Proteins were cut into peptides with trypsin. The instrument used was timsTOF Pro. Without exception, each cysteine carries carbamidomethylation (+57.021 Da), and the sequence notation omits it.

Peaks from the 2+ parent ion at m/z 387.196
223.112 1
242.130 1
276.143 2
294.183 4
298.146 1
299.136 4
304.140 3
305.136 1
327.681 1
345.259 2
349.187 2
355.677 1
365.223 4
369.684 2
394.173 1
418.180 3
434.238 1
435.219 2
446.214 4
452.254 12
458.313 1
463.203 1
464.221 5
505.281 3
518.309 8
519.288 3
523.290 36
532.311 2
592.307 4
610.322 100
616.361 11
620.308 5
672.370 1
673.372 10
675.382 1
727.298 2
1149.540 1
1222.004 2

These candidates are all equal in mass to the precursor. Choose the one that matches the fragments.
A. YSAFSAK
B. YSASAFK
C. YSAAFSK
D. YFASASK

YSASAFK, option B. The b and y ion matches total 3 for A, 5 for B, 3 for C and 1 for D.

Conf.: high
Interpreted peaks:
a2 223.112
y2 294.183
y3 365.223
y4-H2O 434.238
y4 452.254
y5-H2O 505.281
y5 523.290
y6-H2O 592.307
y6 610.322